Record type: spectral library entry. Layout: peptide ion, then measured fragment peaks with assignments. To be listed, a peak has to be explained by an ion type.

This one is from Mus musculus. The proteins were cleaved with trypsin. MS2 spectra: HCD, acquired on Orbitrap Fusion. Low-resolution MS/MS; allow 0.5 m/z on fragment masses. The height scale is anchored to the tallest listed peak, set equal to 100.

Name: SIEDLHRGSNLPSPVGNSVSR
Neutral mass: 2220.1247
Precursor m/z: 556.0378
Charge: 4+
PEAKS
619.36 [100.00] "y6"
704.00 [99.32] "b13++"
694.92 [79.32] "b13-H2O++"
611.90 [74.32] "b11++"
718.70 [49.54] "y7"
815.53 [48.86] "y8"
173.09 [39.97] "a2"
175.10 [33.06] "y1"
408.29 [30.28] "y8++ or b11+++"
201.13 [25.83] "b2"
448.35 [25.42] "y4"
816.42 [22.11] "y8 isotope"
183.06 [19.40] "b2-H2O"
262.17 [17.10] "y2"
245.03 [15.82] "y2-NH3"
361.20 [10.35] "y3"
1109.61 [8.92] "b10"
937.49 [7.00] "y18-H2O++"
1222.67 [5.73] "b11"
1223.65 [5.44] "b11 isotope"
1110.48 [4.06] "b10 isotope"
1319.57 [1.98] "b12"
$$$$
Assignment confidence: 0.99

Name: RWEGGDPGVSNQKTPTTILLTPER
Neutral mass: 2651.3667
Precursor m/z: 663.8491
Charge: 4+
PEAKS
615.33 [100.00] "y5"
701.32 [76.81] "b6"
159.10 [64.17] "imm(W)"
855.32 [63.60] "b8"
401.20 [50.92] "y3"
175.10 [49.39] "y1"
586.28 [49.39] "b5"
502.18 [49.08] "y4"
728.46 [45.55] "y6"
157.12 [45.25] "y1-H2O"
1019.66 [30.06] "b19++"
967.57 [27.86] "y18-H2O++"
383.31 [21.75] "y3-H2O"
1283.73 [12.48] "b12"
1284.68 [6.89] "b12 isotope"
1411.68 [4.18] "b13"
$$$$
Assignment confidence: 0.99

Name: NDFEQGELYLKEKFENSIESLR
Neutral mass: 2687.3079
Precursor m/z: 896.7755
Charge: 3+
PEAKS
1092.53 [100.00] "y18++"
935.25 [71.21] "y15++"
820.58 [70.30] "y20+++"
1094.36 [60.59] "y9"
1156.38 [48.36] "y19++"
230.06 [47.97] "b2"
1028.50 [45.93] "y17++"
377.15 [39.74] "b3"
136.07 [34.56] "imm(Y)"
797.24 [33.87] "y13++"
999.42 [32.39] "y16++"
612.00 [30.89] "y10++"
270.23 [29.51] "y2-H2O"
1147.76 [29.43] "y19-H2O++"
1337.68 [29.02] "b11"
506.23 [28.43] "b4"
175.10 [27.21] "y1"
360.12 [25.18] "b3-NH3"
202.15 [24.49] "a2"
213.12 [21.03] "b2-NH3"
617.30 [18.03] "y5"
504.45 [15.22] "y4"
507.37 [12.57] "b4 isotope"
$$$$
Assignment confidence: 0.99

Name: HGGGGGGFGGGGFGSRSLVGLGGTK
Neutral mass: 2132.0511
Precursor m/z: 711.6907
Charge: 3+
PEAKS
998.75 [100.00] "y24++"
970.29 [42.56] "y23++"
195.13 [26.47] "b2"
941.78 [15.30] "y22++"
915.09 [14.64] "b22++"
362.21 [11.64] "y4"
147.00 [11.06] "y1"
129.01 [10.91] "y1-H2O"
886.18 [10.02] "b21++"
754.08 [8.64] "y17++"
688.34 [8.41] "y15-NH3++ or y15-H2O++"
884.57 [8.39] "y20++"
234.19 [7.48] "b3-H2O"
830.12 [6.59] "b20++"
248.26 [5.51] "y2"
532.20 [5.06] "y6"
348.26 [3.86] "b5-H2O"
363.15 [3.25] "y4 isotope"
252.02 [3.05] "b3"
1506.80 [1.32] "y17"
1449.81 [1.19] "y16"
$$$$
Assignment confidence: 0.99

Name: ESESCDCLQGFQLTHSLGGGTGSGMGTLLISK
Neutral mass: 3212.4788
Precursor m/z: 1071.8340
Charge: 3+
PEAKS
1110.37 [100.00] "y23++"
1339.80 [43.66] "y27++"
1174.33 [40.43] "y24++"
1147.54 [38.51] "y12-NH3"
1230.77 [33.61] "y25++"
1282.62 [31.10] "y26++"
1335.83 [28.66] "y15"
217.06 [28.01] "b2"
199.18 [25.26] "b2-H2O"
1434.26 [24.09] "b29++"
234.08 [23.87] "y2"
736.13 [23.77] "b7-H2O"
328.08 [21.11] "b3-H2O"
731.61 [15.47] "y7"
346.17 [15.16] "b3"
573.37 [14.73] "y5"
129.10 [12.95] "y1-H2O"
633.18 [12.75] "b6-H2O"
415.25 [9.75] "b4-H2O"
1535.88 [9.56] "y17"
1543.00 [5.98] "y31++"
1673.97 [3.64] "y18 isotope"
1672.89 [3.40] "y18"
$$$$
Assignment confidence: 0.99